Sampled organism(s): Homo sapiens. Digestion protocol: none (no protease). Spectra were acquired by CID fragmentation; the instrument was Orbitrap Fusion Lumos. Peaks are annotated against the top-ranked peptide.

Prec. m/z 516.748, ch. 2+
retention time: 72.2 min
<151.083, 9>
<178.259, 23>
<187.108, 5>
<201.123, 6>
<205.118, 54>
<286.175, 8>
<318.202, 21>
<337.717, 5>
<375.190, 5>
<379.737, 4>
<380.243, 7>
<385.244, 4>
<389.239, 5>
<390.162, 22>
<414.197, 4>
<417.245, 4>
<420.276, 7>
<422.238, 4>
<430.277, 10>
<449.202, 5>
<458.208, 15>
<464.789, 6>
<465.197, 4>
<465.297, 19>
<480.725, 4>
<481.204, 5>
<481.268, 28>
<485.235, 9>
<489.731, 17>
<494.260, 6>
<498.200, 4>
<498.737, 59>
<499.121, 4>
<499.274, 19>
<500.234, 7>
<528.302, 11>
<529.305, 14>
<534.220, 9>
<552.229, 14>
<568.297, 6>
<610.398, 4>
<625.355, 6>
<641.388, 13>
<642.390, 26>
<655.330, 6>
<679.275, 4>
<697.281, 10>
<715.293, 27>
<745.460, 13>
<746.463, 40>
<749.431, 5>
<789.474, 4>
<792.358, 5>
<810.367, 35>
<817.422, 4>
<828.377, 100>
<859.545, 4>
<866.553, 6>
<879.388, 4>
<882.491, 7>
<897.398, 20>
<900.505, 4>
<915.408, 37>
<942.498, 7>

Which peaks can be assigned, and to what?
mz,ion
205.118,y2
318.202,y3
481.268,y4
568.297,y5
655.330,y6
465.197,b4
552.229,b5
715.293,b6
828.377,b7
915.408,b8
187.108,y2-H2O
534.220,b5-H2O
697.281,b6-H2O
810.367,b7-H2O
897.398,b8-H2O
201.123,IS internal

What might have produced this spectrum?
ETFSSYISV
Probability: 99%

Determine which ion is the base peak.
m/z 828.377 is b7: the first 7 residues (ETFSSYI), charge 1+.